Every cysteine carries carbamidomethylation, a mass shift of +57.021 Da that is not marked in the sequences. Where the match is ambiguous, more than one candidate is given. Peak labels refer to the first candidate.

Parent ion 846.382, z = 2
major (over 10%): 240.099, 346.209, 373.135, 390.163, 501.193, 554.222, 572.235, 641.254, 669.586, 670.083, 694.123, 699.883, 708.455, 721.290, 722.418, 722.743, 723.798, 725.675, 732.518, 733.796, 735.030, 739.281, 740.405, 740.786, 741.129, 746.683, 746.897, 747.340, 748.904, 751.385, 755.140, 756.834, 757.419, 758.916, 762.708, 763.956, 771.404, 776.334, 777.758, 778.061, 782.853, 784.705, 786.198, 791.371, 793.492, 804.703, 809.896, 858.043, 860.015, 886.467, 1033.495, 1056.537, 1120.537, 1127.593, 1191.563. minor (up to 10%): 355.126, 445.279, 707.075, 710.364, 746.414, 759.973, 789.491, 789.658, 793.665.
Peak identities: {"y3 +AQK": 346.209, "y4 +V": 445.279, "y8": 886.467, "y9 +M(ox)": 1033.495, "y10 +S": 1120.537, "y11 +A": 1191.563, "b3 +(ac)-NTD": 373.135, "b4 +Q": 501.193, "b5 +A": 572.235, "y7-H2O": 771.404, "y10-CH4SO": 1056.537, "b2-H2O": 240.099, "b3-H2O": 355.126, "b5-H2O": 554.222, "b6-H2O": 641.254}
First choice: (ac)-NTDQASM(ox)PENTVAQK
Confidence: 85%
Mods: acetylation on the N-terminus and oxidation on M7
Elemental formula: C67H110N20O29S
Calculated mass: 1690.7468 Da
Matched intensity: 38%
Cleavages seen: 7 of 14
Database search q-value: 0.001
Measured neutral mass: 1690.749 Da
Order taken from the database: N1-D3, P8-T11, A13-K15

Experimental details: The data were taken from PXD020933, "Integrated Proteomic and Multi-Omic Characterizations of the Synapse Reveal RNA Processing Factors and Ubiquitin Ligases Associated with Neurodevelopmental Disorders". The study covers Homo sapiens and Mus musculus. Recorded for this sample: material: cortex; genotype: wild type; treatment: immunoprecipitation with anti-CUL3; time: adult; extract: immunoprecipitate. Proteolytic enzyme: trypsin. The mass spectrometer used was Q Exactive, with HCD as the fragmentation method.